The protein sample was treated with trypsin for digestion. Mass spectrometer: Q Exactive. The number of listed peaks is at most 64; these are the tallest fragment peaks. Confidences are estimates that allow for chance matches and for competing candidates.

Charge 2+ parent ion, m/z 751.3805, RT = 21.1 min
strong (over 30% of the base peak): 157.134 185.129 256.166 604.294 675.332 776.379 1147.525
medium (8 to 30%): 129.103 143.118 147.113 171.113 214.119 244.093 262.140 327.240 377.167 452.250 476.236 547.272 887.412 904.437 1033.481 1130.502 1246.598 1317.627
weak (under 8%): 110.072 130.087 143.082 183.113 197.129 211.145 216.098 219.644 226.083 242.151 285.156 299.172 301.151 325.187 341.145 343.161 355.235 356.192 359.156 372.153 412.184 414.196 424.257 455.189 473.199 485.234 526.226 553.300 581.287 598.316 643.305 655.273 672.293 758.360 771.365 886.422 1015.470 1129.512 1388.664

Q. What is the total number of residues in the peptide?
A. It has 15 residues.

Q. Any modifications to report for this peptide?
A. No, there is none to report.

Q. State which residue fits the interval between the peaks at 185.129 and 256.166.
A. The interval measures 71.037 and matches alanine (A), residue mass 71.037.

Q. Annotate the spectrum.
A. 129.103 y1-H2O, 130.087 y1-NH3, 143.082 int AA, 143.118 int AV-CO, 147.113 y1, 157.134 a2, 171.113 int AV, 185.129 b2, 214.119 int VN, 216.098 int NE-CO, 226.083 int NE-H2O, 242.151 int AAV, 244.093 int NE, 256.166 b3, 262.140 y2, 285.156 int AVN, 299.172 int AGAV, 301.151 int QTA, 327.240 a4, 343.161 int VNE, 355.235 b4, 356.192 int AAVN, 359.156 y3-H2O, 372.153 int NEQ, 377.167 y3, 414.196 int AVNE, 452.250 b5-NH3, 473.199 int NEQT, 476.236 y4, 547.272 y5, 598.316 b6, 604.294 y6, 675.332 y7, 776.379 y8, 886.422 y9-H2O, 887.412 y9-NH3, 904.437 y9, 1015.470 y10-H2O, 1033.481 y10, 1129.512 y11-H2O, 1130.502 y11-NH3, 1147.525 y11, 1246.598 y12, 1317.627 y13, 1388.664 y14

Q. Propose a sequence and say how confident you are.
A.
- IAAVNEQTAGAVDDK | 0.99